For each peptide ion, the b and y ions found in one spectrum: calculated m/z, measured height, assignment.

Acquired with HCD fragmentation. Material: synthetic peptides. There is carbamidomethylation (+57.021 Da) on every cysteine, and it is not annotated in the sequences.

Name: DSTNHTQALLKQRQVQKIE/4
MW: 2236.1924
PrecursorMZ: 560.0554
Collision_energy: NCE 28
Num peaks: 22
148.060 552 y_1+
203.066 294 b_2+
261.145 130 y_2+
392.665 54 b_7++
428.183 86 b_8++
461.621 166 y_11+++
485.300 50 y_12+++
514.796 146 y_8++
527.986 70 y_13+++
561.669 239 y_14+++
578.844 411 y_9++
607.355 493 y_15+++
635.385 505 y_10++
645.369 444 y_16+++
659.692 394 b_17+++
679.052 999 y_17+++
691.928 216 y_11++
697.387 240 b_18+++
708.062 200 y_18+++
727.446 147 y_12++
841.999 76 y_14++
855.359 177 b_8+

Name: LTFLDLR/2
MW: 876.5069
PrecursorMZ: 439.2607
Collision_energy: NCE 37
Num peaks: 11
175.119 163 y_1+
215.139 58 b_2+
288.203 999 y_2+
332.195 2 y_5++
362.207 5 b_3+
403.230 112 y_3+
516.314 122 y_4+
590.318 2 b_5+
663.382 253 y_5+
703.403 2 b_6+
764.430 149 y_6+

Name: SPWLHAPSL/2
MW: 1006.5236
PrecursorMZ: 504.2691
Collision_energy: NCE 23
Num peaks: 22
110.071 3 imm(H)
132.102 202 y_1+
185.092 368 b_2+
219.134 117 y_2+
311.161 5 b_5++
316.187 573 y_3+
346.679 68 b_6++
371.171 158 b_3+
387.224 208 y_4+
395.206 208 b_7++
412.227 457 y_7++
438.722 443 b_8++
460.753 999 y_8++
484.255 87 b_4+
524.283 174 y_5+
621.314 171 b_5+
637.367 222 y_6+
692.352 597 b_6+
789.404 66 b_7+
823.446 498 y_7+
876.436 232 b_8+
920.499 26 y_8+

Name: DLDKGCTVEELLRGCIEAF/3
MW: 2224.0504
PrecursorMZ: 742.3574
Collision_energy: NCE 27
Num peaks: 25
166.086 813 y_1+
229.118 43 b_2+
237.123 437 y_2+
344.145 18 b_3+
366.166 62 y_3+
395.674 17 b_7++
445.208 27 b_8++
472.240 18 b_4+
479.250 13 y_4+
509.729 41 b_9++
574.250 88 b_10++
630.792 36 b_11++
687.334 27 b_12++
765.385 191 b_13++
790.340 72 b_7+
793.896 40 b_14++
852.403 55 y_7+
873.911 374 b_15++
889.408 56 b_8+
930.453 390 b_16++
965.487 39 y_8+
994.974 999 b_17++
1018.451 36 b_9+
1030.493 498 b_18++
1147.494 70 b_10+

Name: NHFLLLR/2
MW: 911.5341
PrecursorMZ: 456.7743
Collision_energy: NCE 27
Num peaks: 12
175.119 116 y_1+
252.109 691 b_2+
288.203 42 y_2+
399.178 140 b_3+
399.753 492 y_6++
401.287 130 y_3+
512.262 39 b_4+
514.371 407 y_4+
625.346 35 b_5+
661.440 999 y_5+
738.430 10 b_6+
798.498 10 y_6+

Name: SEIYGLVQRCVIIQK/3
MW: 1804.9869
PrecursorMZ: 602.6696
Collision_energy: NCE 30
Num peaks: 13
147.113 112 y_1+
217.082 657 b_2+
275.171 118 y_2+
330.166 155 b_3+
388.255 95 y_3+
501.340 43 y_4+
522.803 19 y_8++
572.337 89 y_9++
628.879 49 y_10++
657.390 601 y_11++
738.921 999 y_12++
766.419 19 b_13++
795.463 572 y_13++

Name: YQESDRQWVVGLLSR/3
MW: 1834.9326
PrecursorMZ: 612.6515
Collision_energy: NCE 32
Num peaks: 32
175.119 65 y_1+
244.663 5 y_4++
262.151 35 y_2+
292.129 256 b_2+
322.708 14 y_6++
372.242 2 y_7++
375.235 68 y_3+
390.170 3 b_6++
421.172 30 b_3+
454.199 23 b_7++
488.319 56 y_4+
508.204 3 b_4+
545.341 441 y_5+
547.239 73 b_8++
596.773 41 b_9++
607.362 114 y_10++
623.231 2 b_5+
644.409 468 y_6+
646.307 5 b_10++
664.875 42 y_11++
674.818 2 b_11++
708.391 270 y_12++
743.477 110 y_7+
772.913 999 y_13++
779.332 14 b_6+
836.942 178 y_14++
907.390 54 b_7+
929.557 26 y_8+
1057.615 13 y_9+
1093.470 50 b_8+
1192.538 34 b_9+
1348.628 3 b_11+

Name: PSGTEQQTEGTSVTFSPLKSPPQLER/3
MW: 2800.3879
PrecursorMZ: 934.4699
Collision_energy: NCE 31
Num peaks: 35
175.119 311 y_1+
185.092 226 b_2+
242.114 122 b_3+
343.161 245 b_4+
370.208 87 y_6++
472.204 323 b_5+
477.772 100 y_8++
582.840 264 y_10++
600.262 265 b_6+
626.356 258 y_11++
642.357 139 y_5+
699.891 80 y_12++
728.321 219 b_7+
739.410 999 y_6+
750.414 216 y_13++
799.949 73 y_14++
826.442 972 y_7+
829.369 153 b_8+
843.465 178 y_15++
893.989 64 y_16++
922.499 422 y_17++
954.537 336 y_8+
958.411 134 b_9+
987.021 232 y_18++
1037.544 533 y_19++
1067.621 113 y_9+
1101.574 287 y_20++
1164.674 738 y_10+
1203.512 71 b_12+
1230.124 114 y_22++
1251.706 266 y_11+
1280.648 73 y_23++
1352.675 102 y_25++
1398.774 114 y_12+
1499.822 172 y_13+

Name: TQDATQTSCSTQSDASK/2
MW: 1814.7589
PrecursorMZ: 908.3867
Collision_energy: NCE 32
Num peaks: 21
147.113 78 y_1+
230.114 806 b_2+
234.145 167 y_2+
305.182 213 y_3+
345.140 770 b_3+
416.178 348 b_4+
420.209 166 y_4+
507.241 393 y_5+
517.225 174 b_5+
635.299 203 y_6+
645.284 54 b_6+
736.347 221 y_7+
746.332 67 b_7+
823.379 327 y_8+
983.410 408 y_9+
1070.442 839 y_10+
1171.490 999 y_11+
1299.548 350 y_12+
1400.596 472 y_13+
1471.633 194 y_14+
1586.660 351 y_15+

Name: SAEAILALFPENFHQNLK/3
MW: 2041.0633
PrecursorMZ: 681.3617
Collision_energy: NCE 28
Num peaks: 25
147.113 73 y_1+
159.076 316 b_2+
260.197 38 y_2+
288.119 308 b_3+
359.156 681 b_4+
374.240 47 y_3+
472.240 338 b_5+
502.298 40 y_4+
563.786 999 y_9++
585.324 86 b_6+
637.320 818 y_10++
639.357 70 y_5+
656.361 97 b_7+
693.862 274 y_11++
729.380 546 y_12++
785.922 745 y_13++
786.426 586 y_6+
842.464 180 y_14++
877.983 135 y_15++
900.469 110 y_7+
916.514 61 b_9+
942.504 77 y_16++
1029.511 34 y_8+
1126.564 602 y_9+
1273.632 118 y_10+

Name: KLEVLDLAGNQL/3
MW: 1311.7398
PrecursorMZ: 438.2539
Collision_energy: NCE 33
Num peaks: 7
132.102 366 y_1+
260.160 132 y_2+
374.203 29 y_3+
527.301 999 b_10++
591.330 93 b_11++
730.373 11 y_7+
1053.594 12 b_10+